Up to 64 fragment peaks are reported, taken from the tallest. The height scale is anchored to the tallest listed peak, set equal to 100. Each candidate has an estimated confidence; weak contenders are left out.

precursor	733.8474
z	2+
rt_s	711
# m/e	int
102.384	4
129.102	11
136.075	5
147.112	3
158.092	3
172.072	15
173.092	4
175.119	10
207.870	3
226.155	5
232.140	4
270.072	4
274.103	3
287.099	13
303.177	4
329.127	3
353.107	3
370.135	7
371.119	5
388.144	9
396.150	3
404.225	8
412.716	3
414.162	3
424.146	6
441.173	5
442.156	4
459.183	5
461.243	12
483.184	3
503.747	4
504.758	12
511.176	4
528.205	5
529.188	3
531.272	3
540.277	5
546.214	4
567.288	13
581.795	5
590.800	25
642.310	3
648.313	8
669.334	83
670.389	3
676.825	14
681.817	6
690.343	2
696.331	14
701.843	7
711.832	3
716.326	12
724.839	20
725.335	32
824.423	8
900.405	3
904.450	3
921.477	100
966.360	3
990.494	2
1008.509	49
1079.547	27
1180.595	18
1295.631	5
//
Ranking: {"NGDTASPKEYTAGR": "99%"}
Modifications: none; Theoretical neutral mass: 1465.6797 Da; Bonds covered: 13 of 13; Protein match: Protein disulfide-isomerase (P4HB, P07237); Position in protein: 107-120; Observed mass: 1465.680 Da; Order not shown by the fragments: none
Marked peaks:
175.119 y1
232.140 y2
303.177 y3
404.225 y4
567.288 y5
696.331 y6
824.423 y7
412.716 y7++
921.477 y8
461.243 y8++
1008.509 y9
504.758 y9++
1079.547 y10
540.277 y10++
1180.595 y11
590.800 y11++
1295.631 y12
648.313 y12++
676.825 y13++
172.072 b2
287.099 b3
388.144 b4
459.183 b5
546.214 b6
900.405 b9
158.092 y1-NH3
904.450 y8-NH3
990.494 y9-H2O
531.272 y10-H2O++
581.795 y11-H2O++
270.072 b3-NH3
370.135 b4-H2O
371.119 b4-NH3
441.173 b5-H2O
442.156 b5-NH3
528.205 b6-H2O
529.188 b6-NH3
724.839 precursor-H2O++
725.335 precursor-NH3++
173.092 TA internal
226.155 PK internal
274.103 GDT internal
690.343 PKEYTA internal
136.075 Imm-Y

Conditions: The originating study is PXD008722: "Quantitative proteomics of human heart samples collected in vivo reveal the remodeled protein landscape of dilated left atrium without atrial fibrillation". Origin (species): Homo sapiens. Conditions of this sample: material: right atrium biopsy; clinical group: mitral valve regurgitation; fraction: 10. Protease for the digest: trypsin. Spectra were acquired by HCD fragmentation; the instrument was Q Exactive.